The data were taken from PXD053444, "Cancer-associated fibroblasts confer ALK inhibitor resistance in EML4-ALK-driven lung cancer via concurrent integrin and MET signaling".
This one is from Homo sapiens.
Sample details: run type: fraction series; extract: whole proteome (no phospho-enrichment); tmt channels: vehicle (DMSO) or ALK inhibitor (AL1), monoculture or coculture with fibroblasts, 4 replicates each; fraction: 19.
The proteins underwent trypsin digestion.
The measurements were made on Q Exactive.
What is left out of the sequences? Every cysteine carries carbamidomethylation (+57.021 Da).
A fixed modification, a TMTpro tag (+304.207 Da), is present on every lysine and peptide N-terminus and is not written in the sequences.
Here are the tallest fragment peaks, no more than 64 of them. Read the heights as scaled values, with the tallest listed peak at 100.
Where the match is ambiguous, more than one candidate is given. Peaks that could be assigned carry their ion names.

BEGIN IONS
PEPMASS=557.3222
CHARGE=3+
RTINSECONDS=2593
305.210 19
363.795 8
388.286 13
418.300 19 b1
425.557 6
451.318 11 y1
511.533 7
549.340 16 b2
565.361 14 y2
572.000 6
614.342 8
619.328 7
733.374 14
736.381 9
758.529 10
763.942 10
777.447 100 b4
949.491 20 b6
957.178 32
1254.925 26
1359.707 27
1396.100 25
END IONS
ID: LMLDGDRNK [near certain]
Modifications: only the fixed ones; Calculated mass: 1668.9478 Da; Mass error: -1.8 ppm; Matched intensity: 44%; Cleavages seen: 6 of 8; Organism: Homo sapiens; Measured neutral mass: 1668.945 Da; Stretches of unproven order: L3-D4, G5-D6